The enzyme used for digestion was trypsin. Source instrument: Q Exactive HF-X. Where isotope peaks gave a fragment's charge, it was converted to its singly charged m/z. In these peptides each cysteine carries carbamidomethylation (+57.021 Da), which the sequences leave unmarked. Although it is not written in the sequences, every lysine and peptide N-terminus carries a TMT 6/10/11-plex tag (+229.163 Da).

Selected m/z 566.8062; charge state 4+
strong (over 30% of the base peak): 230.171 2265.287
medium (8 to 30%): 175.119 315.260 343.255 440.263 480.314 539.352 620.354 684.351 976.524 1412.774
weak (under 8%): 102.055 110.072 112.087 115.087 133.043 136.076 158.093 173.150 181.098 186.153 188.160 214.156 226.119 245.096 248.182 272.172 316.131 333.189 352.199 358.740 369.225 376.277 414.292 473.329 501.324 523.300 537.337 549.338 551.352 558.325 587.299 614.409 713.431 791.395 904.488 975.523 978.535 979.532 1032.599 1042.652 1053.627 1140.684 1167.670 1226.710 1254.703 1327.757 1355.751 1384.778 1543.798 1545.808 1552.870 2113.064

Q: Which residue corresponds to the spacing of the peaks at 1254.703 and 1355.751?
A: Observed difference: 101.048. Matching residue: threonine (T). Residue mass: 101.048.

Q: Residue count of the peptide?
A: Number of residues: 20.

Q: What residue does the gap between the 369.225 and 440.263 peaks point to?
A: The gap is 71.038, which matches alanine (A), residue mass 71.037.

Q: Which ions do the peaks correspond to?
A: 175.12 -> y1 | 272.17 -> y2 | 369.23 -> y3 | 440.26 -> y4 | 587.30 -> y5 | 684.35 -> y6 | 343.26 -> b1 | 1053.63 -> b8 | 1167.67 -> b9 | 1254.70 -> b10 | 1355.75 -> b11 | 1412.77 -> b12 | 158.09 -> y1-NH3 | 352.20 -> y3-NH3 | 523.30 -> y5-CH4SO | 620.35 -> y6-CH4SO | 315.26 -> a1 | 1226.71 -> a10 | 1327.76 -> a11 | 1384.78 -> a12 | 226.12 -> GPA internal | 316.13 -> APM(+15.99) internal | 102.06 -> imm(E) | 112.09 -> imm(R-NH3) | 230.17 -> whole tag

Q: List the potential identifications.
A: {"IVAERPGTNSTGPAPM(+15.99)APPR": 0.98}

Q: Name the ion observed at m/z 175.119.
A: The ion y1 gives the peak at m/z 175.119; it corresponds to the last residue (R), charge 1+.

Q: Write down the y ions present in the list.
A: y1, y2, y3, y4, y5 and y6.